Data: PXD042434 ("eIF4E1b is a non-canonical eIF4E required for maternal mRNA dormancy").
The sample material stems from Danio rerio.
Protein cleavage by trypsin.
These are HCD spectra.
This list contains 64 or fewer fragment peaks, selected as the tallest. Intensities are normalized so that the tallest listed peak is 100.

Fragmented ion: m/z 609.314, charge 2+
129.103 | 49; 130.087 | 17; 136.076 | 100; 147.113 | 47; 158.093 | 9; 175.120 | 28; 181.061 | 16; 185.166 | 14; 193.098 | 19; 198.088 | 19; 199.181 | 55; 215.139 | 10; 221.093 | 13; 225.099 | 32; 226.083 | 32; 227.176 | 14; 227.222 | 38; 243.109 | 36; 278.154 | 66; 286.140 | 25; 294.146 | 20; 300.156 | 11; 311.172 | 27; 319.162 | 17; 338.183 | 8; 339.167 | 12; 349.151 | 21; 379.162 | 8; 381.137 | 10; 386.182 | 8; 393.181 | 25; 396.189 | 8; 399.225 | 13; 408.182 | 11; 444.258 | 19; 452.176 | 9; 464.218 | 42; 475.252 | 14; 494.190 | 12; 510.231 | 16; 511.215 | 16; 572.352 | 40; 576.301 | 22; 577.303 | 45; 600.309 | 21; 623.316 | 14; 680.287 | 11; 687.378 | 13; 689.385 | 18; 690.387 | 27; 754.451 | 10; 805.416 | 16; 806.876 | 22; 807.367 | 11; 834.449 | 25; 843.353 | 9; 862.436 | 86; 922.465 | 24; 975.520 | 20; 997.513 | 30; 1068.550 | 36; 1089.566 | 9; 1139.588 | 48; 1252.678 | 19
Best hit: QNIGDIIADMK 99%
Modified residues: none | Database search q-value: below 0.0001 | Protein: Small ribosomal subunit protein mS31 (mrps31, A2BEP0) | Protein positions: 232-242 | Protein's organism: Danio rerio | Observed mass: 1216.613 Da | Order not fixed by the main ion series: none
Fragment assignments:
y1-18 129.103
y1-17 130.087
y1 147.113
internal II-28 199.181
b2-18 225.099
b2-17 226.083
internal II 227.176
b2 243.109
y2 278.154
internal IGD 286.140
internal IAD 300.156
b3-18 338.183
b3-17 339.167
y3 393.181
b4-17 396.189
internal IGDI 399.225
y4 464.218
b5-18 510.231
b5-17 511.215
y5 577.303
p-18^2+ 600.309
b6-18 623.316
y6 690.387
y7 805.416
y8 862.436
b9-18 922.465
y9 975.520
y10 1089.566
Apparently also in the isolation window: TFHM[Oxidation]FYYMLTGVGDK, charge 3, m/z 609.28; its peaks: y3 319.162, b3 386.182, y5 475.252, y6 576.301, b5 680.287, y7 689.385, b6 843.353